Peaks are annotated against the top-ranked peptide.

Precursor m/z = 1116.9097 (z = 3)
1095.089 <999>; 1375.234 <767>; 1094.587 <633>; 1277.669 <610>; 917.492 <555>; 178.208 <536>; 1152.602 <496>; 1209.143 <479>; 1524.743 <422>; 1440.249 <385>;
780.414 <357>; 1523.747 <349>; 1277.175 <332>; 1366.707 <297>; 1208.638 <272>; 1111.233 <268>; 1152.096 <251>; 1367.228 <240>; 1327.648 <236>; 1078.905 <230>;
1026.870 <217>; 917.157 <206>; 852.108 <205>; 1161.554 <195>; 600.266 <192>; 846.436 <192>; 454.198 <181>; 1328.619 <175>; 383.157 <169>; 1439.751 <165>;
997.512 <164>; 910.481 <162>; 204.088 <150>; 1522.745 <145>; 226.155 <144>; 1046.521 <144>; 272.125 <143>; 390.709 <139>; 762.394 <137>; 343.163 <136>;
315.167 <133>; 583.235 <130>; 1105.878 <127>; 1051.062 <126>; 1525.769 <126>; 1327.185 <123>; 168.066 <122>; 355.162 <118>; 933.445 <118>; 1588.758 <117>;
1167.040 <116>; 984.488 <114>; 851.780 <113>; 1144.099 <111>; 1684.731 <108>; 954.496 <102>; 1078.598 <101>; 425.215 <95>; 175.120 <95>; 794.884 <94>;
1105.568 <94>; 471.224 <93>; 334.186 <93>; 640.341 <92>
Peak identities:
y1 +R: 175.120
y6: 780.414
y6++: 390.709
y11++: 640.341
y14++ +HQF: 846.436
y15++ +K: 910.481
y18++ +PAI: 1051.062
y19++ +S: 1094.587
y20++ +D: 1152.096
y21++ +L: 1208.638
y22++ +H: 1277.175
y24++ +PV: 1375.234
y25++ +E: 1439.751
b3 +N(deam)GV: 272.125
b4 +A: 343.163
b5 +Q: 471.224
b6 +E: 600.266
b9 +PVH: 933.445
b10 +L: 1046.521
b11 +D: 1161.554
y6-H2O: 762.394
y24-NH3++: 1366.707
b5-NH3: 454.198
b6-NH3: 583.235
b13-NH3: 1328.619
b25-NH3++: 1327.185
a4: 315.167
prec-NH3+++: 1111.233
int. PVH: 334.186
int. QEP: 355.162
y19++ isotope: 1095.089
y20++ isotope: 1152.602
y21++ isotope: 1209.143
y22++ isotope: 1277.669
y25++ isotope: 1440.249
Putative IDs:
#1 N(deam)GVAQEPVHLDSPAIKHQFLLTGDTQGRYR, 0.85
Mods: deamidation on N1 | Precursor error: +1.8 ppm | Intensity explained: 63% | Backbone bonds with an ion: 14 of 29 | Neutral mass: 3347.707 Da

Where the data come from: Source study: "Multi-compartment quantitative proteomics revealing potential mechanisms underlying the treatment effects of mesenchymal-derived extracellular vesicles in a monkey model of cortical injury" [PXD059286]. In terms of species, the sample is from Macaca mulatta. The sample: material: depleted plasma; health: cortical injury of primary motor cortex; time: 14 days after injury (before second infusion). Cleavage enzyme: trypsin. Spectra were acquired by HCD fragmentation; the instrument was Orbitrap Fusion Lumos.